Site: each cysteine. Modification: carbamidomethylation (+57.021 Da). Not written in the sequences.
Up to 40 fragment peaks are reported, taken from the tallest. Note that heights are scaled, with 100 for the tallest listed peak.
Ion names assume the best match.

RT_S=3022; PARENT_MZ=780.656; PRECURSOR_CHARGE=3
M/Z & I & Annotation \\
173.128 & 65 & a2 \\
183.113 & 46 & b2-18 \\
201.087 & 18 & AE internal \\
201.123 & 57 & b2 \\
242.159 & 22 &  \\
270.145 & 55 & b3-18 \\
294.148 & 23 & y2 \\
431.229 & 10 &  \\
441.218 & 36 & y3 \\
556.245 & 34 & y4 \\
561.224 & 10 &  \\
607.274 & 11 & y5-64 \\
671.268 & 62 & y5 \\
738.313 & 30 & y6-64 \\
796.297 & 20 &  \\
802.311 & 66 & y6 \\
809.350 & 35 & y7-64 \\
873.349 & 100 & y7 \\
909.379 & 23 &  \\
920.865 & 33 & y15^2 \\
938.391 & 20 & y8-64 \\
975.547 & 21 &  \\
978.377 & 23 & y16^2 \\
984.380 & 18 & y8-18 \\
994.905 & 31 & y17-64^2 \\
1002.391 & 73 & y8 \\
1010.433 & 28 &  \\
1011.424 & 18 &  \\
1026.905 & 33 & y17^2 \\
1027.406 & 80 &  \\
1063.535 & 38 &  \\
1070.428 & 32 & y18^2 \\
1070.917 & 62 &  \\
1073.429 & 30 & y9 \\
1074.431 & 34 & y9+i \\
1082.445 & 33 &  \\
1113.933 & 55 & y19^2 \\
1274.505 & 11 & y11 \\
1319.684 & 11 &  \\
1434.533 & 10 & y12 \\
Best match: ISSPDYKDCNSAEAMDDFM[Oxidation]K (prob. 99%)
Chemical formula: C96H146N24O38S3
Theoretical neutral mass: 2338.9392 Da
Explained intensity: 73%
Backbone bonds with an ion: 15 of 19
Protein match: 6-phosphofructo-2-kinase/fructose-2,6-bisphosphatase 3 (PFKFB3, Q16875)
Order not shown by the fragments: Y6-D8, N10-S11, M19-K20

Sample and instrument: The sample derives from Homo sapiens. The study maps TNF-alpha signaling in A549 human lung carcinoma cells using SILAC-based quantitative proteomics: a phosphoproteome time course, ubiquitin remnant (diGly) profiling after 5 and 15 min TNF-alpha, and temporal pull-downs of the FLAG-TNF receptor signaling complex. A further SILAC pull-down compares the complex after SPATA2 knockdown with control siRNA. Each run holds a mix of SILAC-labelled conditions. Conditions of this sample: strain: A549; material: cells; treatment: TNF-alpha; extract: FLAG-TNF receptor complex pull-down, in-gel digestion; method: SILAC labelling; fraction: 6. Proteins were cut into peptides with trypsin. The method of fragmentation was HCD.